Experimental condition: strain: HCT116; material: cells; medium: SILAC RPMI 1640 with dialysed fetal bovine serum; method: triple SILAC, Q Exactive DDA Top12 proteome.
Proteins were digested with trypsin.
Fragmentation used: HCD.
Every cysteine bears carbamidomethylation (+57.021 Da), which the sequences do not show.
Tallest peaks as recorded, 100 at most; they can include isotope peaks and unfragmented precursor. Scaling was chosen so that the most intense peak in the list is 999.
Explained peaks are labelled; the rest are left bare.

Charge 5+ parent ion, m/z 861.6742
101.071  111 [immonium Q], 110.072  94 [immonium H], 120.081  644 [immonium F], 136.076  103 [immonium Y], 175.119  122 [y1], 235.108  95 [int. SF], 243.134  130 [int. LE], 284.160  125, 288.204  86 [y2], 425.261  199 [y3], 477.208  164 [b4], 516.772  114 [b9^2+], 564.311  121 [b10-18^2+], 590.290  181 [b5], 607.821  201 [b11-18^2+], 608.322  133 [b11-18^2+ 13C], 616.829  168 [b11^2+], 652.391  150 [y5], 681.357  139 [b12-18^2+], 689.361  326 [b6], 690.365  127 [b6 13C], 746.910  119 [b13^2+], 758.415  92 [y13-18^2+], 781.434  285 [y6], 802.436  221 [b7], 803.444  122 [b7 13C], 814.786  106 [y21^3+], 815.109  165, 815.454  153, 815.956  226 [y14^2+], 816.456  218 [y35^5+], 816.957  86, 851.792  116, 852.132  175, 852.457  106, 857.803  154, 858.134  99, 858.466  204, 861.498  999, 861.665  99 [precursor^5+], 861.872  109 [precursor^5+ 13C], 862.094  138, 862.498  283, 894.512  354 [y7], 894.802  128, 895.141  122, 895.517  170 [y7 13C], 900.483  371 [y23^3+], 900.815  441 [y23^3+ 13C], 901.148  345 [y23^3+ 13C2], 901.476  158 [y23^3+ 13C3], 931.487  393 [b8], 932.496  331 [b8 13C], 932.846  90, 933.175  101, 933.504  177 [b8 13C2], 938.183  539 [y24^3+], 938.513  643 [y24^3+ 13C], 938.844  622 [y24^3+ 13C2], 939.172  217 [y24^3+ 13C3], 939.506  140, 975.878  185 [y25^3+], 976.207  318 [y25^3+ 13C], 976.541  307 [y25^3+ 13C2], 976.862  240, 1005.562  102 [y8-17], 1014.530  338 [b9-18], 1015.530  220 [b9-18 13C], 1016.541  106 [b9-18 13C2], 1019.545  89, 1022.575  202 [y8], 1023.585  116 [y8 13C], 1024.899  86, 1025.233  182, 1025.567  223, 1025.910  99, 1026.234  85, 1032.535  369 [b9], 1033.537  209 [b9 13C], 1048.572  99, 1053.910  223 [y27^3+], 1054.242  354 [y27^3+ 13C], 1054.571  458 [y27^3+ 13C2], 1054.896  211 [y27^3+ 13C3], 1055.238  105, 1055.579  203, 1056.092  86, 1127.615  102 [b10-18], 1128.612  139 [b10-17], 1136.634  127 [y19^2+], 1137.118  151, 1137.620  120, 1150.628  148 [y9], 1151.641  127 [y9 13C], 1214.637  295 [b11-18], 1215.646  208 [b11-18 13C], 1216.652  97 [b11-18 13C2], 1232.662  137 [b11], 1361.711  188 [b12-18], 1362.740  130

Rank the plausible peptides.
1. [Gln->pyro-Glu]-QDLHLVLETISFILEQAVYHNVKPAALQQQLENIHLR, probability 0.90